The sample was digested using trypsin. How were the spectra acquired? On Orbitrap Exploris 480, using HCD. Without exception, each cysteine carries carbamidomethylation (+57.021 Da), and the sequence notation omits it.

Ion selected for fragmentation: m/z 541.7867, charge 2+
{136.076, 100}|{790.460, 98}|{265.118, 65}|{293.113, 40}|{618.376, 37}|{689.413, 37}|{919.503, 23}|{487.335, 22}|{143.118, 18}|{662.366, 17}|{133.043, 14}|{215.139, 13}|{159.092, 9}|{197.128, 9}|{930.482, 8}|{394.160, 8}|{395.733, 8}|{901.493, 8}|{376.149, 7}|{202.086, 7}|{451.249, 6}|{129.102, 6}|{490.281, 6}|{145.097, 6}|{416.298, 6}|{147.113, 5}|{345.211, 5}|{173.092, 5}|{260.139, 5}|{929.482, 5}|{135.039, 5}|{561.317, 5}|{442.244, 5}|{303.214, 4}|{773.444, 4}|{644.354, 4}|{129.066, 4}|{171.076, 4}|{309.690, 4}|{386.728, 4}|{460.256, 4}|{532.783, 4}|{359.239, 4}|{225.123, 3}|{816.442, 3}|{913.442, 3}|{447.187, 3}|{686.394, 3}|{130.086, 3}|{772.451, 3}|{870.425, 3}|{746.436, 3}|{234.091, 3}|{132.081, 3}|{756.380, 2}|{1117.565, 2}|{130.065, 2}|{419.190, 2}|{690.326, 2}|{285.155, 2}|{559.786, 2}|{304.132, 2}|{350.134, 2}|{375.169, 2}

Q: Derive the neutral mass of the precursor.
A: 1081.559 Da, where the mass equals 2 times (m/z − 1.00728).

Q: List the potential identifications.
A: YETAMAIRK
Assignment confidence: 99%
Could also be: none in contention

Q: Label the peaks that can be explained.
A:
136.076: immonium Y
790.460: y7
265.118: a2
293.113: b2
618.376: y5
689.413: y6
919.503: y8
487.335: y4
394.160: b3
395.733: y7²⁺
901.493: y8-H2O
376.149: b3-H2O
451.249: y8-H2O²⁺
129.102: y1-H2O
145.097: internal TA-CO
416.298: y3
147.113: y1
345.211: y6²⁺
173.092: internal TA
303.214: y2
309.690: y5²⁺
386.728: y7-H2O²⁺
460.256: y8²⁺
532.783: prec-H2O²⁺
447.187: b4-H2O
130.086: y1-NH3
772.451: y7-H2O
304.132: internal TAM
375.169: internal TAMA